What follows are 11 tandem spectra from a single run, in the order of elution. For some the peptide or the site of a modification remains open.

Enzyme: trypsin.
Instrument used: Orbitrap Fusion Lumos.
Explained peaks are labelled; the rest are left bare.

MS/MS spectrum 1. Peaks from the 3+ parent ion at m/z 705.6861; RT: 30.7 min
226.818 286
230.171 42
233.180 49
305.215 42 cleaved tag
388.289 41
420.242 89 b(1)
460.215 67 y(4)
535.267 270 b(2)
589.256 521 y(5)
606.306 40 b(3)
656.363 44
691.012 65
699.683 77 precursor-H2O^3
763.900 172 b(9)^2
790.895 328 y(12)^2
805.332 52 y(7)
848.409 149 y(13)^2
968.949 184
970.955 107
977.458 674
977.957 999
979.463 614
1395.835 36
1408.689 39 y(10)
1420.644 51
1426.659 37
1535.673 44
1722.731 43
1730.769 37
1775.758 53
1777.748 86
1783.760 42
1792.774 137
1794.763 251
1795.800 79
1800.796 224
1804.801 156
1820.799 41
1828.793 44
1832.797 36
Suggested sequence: [+304.2071]-DDATGNK[+304.2071]TDED[-18.0106]STR [35%] / [+304.2071]-DDATGNK[+304.2071]TDEDST[-18.0106]R [30%] / [+304.2071]-DDATGNK[+304.2071]TDEDS[-18.0106]TR [20%] / anything else [15%]
The fragments leave the site open.
Source protein: Major outer membrane protein (Bd0427, Q6MQN4)

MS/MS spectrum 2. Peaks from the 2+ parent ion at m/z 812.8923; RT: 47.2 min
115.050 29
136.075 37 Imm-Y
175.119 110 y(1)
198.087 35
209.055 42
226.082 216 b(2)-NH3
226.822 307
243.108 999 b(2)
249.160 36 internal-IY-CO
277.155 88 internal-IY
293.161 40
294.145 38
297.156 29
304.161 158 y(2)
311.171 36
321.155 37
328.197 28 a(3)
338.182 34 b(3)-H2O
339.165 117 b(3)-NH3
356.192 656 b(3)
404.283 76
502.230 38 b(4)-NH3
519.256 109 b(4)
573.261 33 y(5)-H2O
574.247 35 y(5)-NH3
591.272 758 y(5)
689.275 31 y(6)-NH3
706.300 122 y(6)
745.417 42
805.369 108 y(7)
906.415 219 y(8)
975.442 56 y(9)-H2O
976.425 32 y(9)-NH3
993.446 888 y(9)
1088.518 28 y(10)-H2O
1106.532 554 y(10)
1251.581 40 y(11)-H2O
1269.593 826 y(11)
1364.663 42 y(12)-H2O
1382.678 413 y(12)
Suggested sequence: NQIYISTVDGTEER [99%]
Calculated mass: 1623.7740 Da
Backbone bonds with an ion: 10 of 13
Source protein: Tol-Pal system protein TolB (tolB, Q6MRB2)
Order not fixed by the main ion series: N1-Q2, G10-E12

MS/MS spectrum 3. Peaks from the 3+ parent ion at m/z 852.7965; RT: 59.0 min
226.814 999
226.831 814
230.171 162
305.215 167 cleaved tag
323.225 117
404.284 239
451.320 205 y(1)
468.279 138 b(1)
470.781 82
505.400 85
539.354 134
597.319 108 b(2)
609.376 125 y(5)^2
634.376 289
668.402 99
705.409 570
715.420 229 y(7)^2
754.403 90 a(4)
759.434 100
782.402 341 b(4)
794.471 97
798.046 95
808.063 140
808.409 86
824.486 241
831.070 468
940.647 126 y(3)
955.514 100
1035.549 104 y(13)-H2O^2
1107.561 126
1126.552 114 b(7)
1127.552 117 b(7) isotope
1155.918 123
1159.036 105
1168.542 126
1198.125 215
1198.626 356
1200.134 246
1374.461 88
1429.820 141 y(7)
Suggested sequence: [+304.2071]-YEGQAWSPDNYGK[+304.2071]K[+304.2071] with an M+1 precursor [99%]
Calculated mass: 2554.3638 Da
Backbone bonds with an ion: 7 of 13
Source protein: Penicillin-binding protein 1B (mrcB, Q6MI27)
Order not fixed by the main ion series: G3-Q4, A5-S7, P8-D9, N10-Y11, G12-K13

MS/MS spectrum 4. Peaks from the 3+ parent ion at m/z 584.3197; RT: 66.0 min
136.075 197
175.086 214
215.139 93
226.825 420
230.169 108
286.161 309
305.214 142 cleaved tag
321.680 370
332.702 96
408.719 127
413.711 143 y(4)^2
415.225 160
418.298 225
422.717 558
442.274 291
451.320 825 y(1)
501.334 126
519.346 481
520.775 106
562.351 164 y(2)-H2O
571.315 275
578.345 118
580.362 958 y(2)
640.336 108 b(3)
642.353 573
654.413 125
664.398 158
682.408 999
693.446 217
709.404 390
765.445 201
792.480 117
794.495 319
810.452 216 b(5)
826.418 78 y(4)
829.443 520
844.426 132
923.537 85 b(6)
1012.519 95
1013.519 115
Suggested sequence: [+304.2071]-MGFGLLDMEK[+304.2071] with an M+2 precursor [90%]
Calculated mass: 1747.9498 Da
Backbone bonds with an ion: 5 of 9
Source protein: Uncharacterized protein (Bd2498, Q6MKA8)
Order not fixed by the main ion series: M1-F3, G4-L5, D7-M8

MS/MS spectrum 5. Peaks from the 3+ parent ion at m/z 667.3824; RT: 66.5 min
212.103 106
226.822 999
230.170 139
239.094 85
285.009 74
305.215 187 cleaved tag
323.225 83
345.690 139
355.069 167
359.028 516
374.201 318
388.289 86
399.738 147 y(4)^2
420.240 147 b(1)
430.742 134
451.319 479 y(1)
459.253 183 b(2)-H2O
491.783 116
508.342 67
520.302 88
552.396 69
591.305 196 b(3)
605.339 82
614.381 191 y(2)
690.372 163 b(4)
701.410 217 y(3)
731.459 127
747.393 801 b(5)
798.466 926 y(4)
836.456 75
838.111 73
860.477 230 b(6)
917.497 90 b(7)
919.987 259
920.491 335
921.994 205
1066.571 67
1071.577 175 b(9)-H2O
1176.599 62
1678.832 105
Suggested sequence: [+304.2071]-N[+0.9840]GNVGIGATIPSYK[+304.2071] [98%]
Calculated mass: 1999.1235 Da
Backbone bonds with an ion: 10 of 13
Source protein: Cell wall surface anchor family protein (Bd0884, Q6MPH0)
Order not fixed by the main ion series: G2-N3, A8-I10

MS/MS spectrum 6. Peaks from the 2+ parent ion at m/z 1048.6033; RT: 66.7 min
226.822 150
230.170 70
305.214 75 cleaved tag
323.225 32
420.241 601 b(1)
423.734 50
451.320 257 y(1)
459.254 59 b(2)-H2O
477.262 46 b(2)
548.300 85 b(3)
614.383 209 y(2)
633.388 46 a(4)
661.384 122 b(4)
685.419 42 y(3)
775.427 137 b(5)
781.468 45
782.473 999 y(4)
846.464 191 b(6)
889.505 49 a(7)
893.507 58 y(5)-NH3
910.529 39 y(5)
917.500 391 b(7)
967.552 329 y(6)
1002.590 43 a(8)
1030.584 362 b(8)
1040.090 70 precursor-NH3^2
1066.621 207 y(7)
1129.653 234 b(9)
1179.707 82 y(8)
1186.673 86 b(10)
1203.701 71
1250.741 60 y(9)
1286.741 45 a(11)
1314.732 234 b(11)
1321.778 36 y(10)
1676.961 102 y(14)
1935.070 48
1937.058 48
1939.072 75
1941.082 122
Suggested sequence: [+304.2071]-N[+0.9840]GALNAAIVGQPAYK[+304.2071] [99%]
Calculated mass: 2095.1923 Da
Backbone bonds with an ion: 14 of 14
Order not fixed by the main ion series: none

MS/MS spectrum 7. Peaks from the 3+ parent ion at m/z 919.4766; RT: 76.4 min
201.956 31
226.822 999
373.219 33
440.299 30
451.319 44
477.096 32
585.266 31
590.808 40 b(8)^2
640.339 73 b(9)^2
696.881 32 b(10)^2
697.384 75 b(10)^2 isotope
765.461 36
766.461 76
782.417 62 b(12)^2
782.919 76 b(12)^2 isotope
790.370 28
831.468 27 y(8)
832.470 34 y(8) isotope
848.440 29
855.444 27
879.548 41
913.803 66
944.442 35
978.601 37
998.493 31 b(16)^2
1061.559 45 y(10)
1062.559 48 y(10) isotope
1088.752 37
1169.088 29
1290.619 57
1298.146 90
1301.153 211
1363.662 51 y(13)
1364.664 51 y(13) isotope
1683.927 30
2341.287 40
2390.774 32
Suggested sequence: [+304.2071]-SGARPEFMVIGNMTEAQATTLAR with an M+1 precursor [90%]
Calculated mass: 2754.4118 Da
Backbone bonds with an ion: 7 of 22
Order not fixed by the main ion series: S1-M8, G11-N12, T14-E15, Q17-R23

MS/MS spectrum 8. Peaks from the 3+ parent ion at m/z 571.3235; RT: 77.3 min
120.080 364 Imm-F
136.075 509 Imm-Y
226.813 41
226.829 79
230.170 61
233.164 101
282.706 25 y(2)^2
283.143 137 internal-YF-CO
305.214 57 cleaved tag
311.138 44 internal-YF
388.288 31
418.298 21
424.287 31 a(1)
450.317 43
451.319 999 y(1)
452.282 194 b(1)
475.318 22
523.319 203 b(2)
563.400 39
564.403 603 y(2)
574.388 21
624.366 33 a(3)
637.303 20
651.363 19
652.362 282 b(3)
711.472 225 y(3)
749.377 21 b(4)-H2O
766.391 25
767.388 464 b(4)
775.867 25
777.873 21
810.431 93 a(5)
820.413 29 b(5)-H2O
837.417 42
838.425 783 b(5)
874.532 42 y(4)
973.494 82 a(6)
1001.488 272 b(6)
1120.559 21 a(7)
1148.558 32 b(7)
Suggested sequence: [+304.2071]-FAEN[+0.9840]AYFIK[+304.2071] [99%]
Calculated mass: 1710.9478 Da
Backbone bonds with an ion: 8 of 8
Order not fixed by the main ion series: none

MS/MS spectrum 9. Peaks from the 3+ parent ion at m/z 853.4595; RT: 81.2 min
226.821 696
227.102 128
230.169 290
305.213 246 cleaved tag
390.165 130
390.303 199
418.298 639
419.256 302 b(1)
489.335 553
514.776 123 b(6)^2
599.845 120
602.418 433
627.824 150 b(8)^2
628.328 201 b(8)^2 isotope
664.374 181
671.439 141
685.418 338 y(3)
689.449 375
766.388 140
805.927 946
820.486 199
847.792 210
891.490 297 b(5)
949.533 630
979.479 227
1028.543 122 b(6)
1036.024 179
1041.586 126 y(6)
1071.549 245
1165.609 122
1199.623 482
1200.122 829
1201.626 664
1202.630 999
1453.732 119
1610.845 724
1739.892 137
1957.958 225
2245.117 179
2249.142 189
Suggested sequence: [+304.2071]-NPFIDHPEYVDQISK[+304.2071]F with an M+1 precursor [85%] / anything else [15%]
Calculated mass: 2556.3510 Da
Backbone bonds with an ion: 6 of 15
Source protein: Putative secreted nuclease (endA, Q6MPC3)
Order not fixed by the main ion series: P2-D5, P7-E8, Y9-V10, D11-I13, S14-F16

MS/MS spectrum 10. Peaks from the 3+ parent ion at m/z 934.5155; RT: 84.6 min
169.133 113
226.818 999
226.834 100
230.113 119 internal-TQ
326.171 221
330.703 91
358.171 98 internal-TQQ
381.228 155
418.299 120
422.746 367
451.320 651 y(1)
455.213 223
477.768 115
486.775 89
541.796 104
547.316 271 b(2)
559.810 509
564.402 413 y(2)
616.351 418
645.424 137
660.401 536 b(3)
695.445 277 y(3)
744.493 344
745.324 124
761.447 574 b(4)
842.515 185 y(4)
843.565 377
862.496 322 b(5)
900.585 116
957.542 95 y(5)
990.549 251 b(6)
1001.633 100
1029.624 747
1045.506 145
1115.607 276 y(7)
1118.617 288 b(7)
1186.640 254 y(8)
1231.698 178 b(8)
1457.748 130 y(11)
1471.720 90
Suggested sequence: [+304.2071]-NQLTTQQLIN[+0.9840]GVAGTDFMLK[+304.2071] [90%]
Calculated mass: 2800.5290 Da
Backbone bonds with an ion: 15 of 19
Order not fixed by the main ion series: N1-Q2, N10-V12, G14-T15

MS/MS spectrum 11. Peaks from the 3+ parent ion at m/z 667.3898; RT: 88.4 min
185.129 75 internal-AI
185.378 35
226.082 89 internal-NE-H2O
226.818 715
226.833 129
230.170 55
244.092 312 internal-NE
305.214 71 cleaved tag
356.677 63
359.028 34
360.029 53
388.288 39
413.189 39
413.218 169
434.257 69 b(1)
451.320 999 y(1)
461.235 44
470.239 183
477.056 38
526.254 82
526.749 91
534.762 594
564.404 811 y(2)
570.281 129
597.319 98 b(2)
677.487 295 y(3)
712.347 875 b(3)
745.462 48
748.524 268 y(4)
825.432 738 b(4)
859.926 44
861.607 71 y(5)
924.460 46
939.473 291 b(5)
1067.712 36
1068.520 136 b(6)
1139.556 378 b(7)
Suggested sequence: [+304.2071]-Q[+0.9840]YDINEAIALLK[+304.2071] [99%]
Calculated mass: 1999.1487 Da
Backbone bonds with an ion: 11 of 11
Order not fixed by the main ion series: none